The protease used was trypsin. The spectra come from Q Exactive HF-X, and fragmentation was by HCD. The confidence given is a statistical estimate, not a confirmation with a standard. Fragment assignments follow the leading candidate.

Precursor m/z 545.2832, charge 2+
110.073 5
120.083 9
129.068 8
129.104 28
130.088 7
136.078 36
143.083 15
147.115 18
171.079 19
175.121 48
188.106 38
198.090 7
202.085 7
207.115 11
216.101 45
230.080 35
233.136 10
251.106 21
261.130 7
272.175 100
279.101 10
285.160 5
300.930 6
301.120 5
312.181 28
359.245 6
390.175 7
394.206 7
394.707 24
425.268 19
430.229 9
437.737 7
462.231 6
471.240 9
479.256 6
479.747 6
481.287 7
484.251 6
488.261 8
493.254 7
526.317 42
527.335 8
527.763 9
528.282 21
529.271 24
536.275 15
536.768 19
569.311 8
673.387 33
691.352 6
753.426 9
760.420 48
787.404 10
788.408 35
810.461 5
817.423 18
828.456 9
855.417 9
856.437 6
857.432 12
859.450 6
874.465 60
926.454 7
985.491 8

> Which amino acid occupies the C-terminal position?
Residue: arginine (R).

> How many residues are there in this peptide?
9 residues in total.

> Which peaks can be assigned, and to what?
175.121 y1 +R; 312.181 y2 +H; 425.268 y3 +I; 526.317 y4 +T; 673.387 y5 +F; 760.420 y6 +S; 874.465 y7 +N; 437.737 y7++; 488.261 y8++ +T; 216.101 b2 +NT; 857.432 y7-NH3; 479.256 y8-H2O++; 479.747 y8-NH3++; 198.090 b2-H2O; 188.106 a2; 536.275 precursor-H2O++; 536.768 precursor-NH3++; 202.085 internal NS; 110.073 imm H; 120.083 imm F

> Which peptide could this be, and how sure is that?
NTNSFTIHR 99%